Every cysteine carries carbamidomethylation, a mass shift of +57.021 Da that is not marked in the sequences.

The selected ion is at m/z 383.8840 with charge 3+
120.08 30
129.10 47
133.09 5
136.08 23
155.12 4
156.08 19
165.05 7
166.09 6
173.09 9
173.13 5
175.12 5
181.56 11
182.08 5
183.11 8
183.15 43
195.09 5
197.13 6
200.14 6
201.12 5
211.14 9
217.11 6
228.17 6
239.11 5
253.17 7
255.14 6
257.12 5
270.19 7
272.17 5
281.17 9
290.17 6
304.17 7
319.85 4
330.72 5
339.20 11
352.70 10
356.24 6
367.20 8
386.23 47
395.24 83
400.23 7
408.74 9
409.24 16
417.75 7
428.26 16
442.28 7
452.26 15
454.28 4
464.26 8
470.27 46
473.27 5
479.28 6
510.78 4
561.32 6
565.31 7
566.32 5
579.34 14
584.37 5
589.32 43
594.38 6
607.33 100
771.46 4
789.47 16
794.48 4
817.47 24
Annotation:
m/z 173.09: a2
m/z 304.17: b5^2
m/z 339.20: internal PIQ
m/z 352.70: b6^2
m/z 400.23: b7-H2O^2
m/z 409.24: b7^2
m/z 442.28: a4
m/z 452.26: b4-H2O
m/z 464.26: b8-H2O^2
m/z 470.27: b4
m/z 473.27: b8^2
m/z 579.34: a5
m/z 589.32: b5-H2O
m/z 607.33: b5
m/z 789.47: a7
m/z 817.47: b7
ID: EALRHPIQVS
Probability correct: 99%
Lower-ranked matches: -
Modifications: none
Elemental formula: C50H84N16O15
Monoisotopic mass: 1148.6302 Da
Matched intensity: 38%
Measured neutral mass: 1148.630 Da
Termini: one end was not made by the enzyme
Stretches of unproven order: E1-R4, V9-S10

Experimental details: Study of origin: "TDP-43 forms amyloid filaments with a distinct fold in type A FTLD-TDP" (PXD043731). Source organism: Homo sapiens. The protease used was chymotrypsin. Setup: Orbitrap Eclipse, HCD.